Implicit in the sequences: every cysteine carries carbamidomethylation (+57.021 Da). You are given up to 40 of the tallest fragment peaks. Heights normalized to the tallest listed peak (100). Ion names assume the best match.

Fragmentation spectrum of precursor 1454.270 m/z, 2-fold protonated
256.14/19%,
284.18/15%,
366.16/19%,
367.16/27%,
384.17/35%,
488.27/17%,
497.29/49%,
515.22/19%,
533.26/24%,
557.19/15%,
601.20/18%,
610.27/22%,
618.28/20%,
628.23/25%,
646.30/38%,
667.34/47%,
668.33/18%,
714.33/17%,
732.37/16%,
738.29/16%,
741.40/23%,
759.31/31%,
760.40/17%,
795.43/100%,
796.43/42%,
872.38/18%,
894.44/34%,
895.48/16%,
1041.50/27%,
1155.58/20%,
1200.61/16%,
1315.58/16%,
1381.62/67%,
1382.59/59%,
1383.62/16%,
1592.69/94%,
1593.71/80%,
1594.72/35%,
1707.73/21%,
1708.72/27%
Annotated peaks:
384.17	y3 +QTK(+8.01)
497.29	y4 +I
610.27	y5 +I
667.34	y6 +G
738.29	y7 +A
795.43	y8 +G
894.44	y9 +V
1041.50	y10 +F
1155.58	y11 +N
1381.62	y13 +PE
1592.69	y15 +PN
1707.73	y16 +D
284.18	b3 +LLG
488.27	b5 +FG
646.30	b7 +SA
759.31	b8 +L
872.38	b9 +L
1200.61	b12 +DNV
1315.58	b13 +D
366.16	y3-H2O
367.16	y3-NH3
557.19	b6-H2O
628.23	b7-H2O
741.40	b8-H2O
618.28	a7
256.14	a3 or y2
668.33	y6 isotope
760.40	b8 isotope
796.43	y8 isotope
895.48	y9 isotope
1382.59	y13 isotope
1593.71	y15 isotope
1708.72	y16 isotope
Interpretation: LLGFGSALLDNVDPNPENFVGAGIIQTK(+8.01)
ID confidence: very strong
Monoisotopic mass: 2906.5269 Da; From protein: AP-2 complex subunit alpha-1 (AP2A1, O95782); Location: 908-935; Species: Homo sapiens; Order not fixed by the main ion series: L1-G3, F4-G5, S6-A7, D10-V12, P14-N15, P16-E17, Q26-K28

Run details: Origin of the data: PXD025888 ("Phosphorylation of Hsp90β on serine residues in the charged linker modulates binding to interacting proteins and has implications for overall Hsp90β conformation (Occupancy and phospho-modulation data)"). Sample species: Homo sapiens. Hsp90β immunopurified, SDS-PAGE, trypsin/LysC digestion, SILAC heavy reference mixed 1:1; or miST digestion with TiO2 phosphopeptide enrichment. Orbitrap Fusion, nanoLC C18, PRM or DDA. What were the spectra measured on? Orbitrap Fusion. Fragment m/z values are accurate only to about 0.5.